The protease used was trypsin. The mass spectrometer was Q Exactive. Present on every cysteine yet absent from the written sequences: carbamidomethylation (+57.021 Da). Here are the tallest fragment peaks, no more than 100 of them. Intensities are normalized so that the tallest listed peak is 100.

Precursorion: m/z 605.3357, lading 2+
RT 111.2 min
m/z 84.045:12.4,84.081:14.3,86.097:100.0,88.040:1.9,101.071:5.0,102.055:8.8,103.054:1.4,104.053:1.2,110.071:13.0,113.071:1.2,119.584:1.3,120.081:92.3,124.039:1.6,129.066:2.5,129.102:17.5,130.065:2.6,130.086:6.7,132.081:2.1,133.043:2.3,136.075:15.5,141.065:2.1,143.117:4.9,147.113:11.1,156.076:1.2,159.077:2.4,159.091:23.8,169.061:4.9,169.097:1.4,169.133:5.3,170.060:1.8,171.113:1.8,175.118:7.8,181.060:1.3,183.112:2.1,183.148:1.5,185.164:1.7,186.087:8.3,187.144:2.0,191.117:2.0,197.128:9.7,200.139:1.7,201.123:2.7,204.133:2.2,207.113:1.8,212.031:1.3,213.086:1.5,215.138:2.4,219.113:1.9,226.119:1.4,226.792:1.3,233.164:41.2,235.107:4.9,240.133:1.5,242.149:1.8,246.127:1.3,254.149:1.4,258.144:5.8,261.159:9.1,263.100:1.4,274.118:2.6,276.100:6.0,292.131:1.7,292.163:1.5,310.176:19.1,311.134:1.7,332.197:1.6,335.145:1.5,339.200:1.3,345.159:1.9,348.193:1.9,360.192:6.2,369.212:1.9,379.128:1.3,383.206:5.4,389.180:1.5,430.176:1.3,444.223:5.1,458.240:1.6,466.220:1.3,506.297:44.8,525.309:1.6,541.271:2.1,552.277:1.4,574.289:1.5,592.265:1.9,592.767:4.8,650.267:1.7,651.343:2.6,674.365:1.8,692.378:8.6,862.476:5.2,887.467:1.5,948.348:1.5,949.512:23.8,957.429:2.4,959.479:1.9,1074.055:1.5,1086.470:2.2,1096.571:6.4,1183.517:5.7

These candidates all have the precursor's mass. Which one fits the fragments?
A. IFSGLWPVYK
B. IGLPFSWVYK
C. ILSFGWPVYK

Option A. b and y ions with a match: 9 for A, 4 for B and 5 for C.

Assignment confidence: 0.99
Identified fragments: {"86.097": "imm L/I", "120.081": "imm F", "506.297": "y4+", "233.164": "a2+", "159.091": "imm W", "949.512": "y8+", "310.176": "y2+", "129.102": "y1-H2O+", "136.075": "imm Y", "84.081": "imm K-NH3", "147.113": "y1+", "197.128": "internal-PV", "261.159": "b2+", "692.378": "y5+", "130.086": "y1-NH3+", "1096.571": "y9+", "360.192": "internal-PVY", "258.144": "internal-SGL", "383.206": "internal-WPV", "169.133": "internal-PV-CO", "862.476": "y7+", "444.223": "internal-SGLW", "235.107": "internal-FS", "143.117": "internal-GL-CO", "274.118": "internal-FSG-H2O", "348.193": "b3+", "207.113": "internal-FS-CO", "171.113": "internal-GL", "292.131": "internal-FSG", "240.133": "internal-SGL-H2O", "292.163": "y2-H2O+"}